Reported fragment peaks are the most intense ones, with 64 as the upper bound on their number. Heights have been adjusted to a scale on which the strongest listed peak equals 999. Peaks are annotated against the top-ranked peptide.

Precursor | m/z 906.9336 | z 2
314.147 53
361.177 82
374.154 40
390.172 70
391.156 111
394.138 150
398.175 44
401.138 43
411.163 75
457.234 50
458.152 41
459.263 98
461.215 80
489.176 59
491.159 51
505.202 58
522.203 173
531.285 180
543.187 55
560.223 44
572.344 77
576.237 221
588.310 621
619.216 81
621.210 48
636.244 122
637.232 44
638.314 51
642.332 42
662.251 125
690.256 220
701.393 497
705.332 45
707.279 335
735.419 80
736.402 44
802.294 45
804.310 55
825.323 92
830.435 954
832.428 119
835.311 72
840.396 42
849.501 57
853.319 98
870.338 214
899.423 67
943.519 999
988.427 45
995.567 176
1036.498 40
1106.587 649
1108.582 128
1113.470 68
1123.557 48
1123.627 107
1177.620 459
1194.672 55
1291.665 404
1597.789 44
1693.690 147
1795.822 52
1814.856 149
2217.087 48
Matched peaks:
* 361.177 = y3
* 531.285 = y5
* 588.310 = y6
* 701.393 = y7
* 830.435 = y8
* 943.519 = y9
* 1106.587 = y10
* 1177.620 = y11
* 1291.665 = y12
* 394.138 = b3
* 522.203 = b4
* 636.244 = b5
* 707.279 = b6
* 870.338 = b7
* 457.234 = y4-NH3
* 619.216 = b5-NH3
* 690.256 = b6-NH3
* 853.319 = b7-NH3
* 314.147 = internal QNA
* 461.215 = internal FQNA
* 505.202 = internal DFQN
Top candidate: MDFQNAYIELGGLGER
Probability: 0.99
Mods: none
Error: +0.8 ppm
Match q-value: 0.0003
Organism: Mus musculus
Observed mass: 1811.853 Da
Stretches of unproven order: M1-F3, G12-L13, G14-R16

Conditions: The sample was prepared from Mus musculus. The peptides result from digestion with trypsin. Note that the instrument was timsTOF Pro. The software merged each recognised isotope cluster into one peak at charge 1.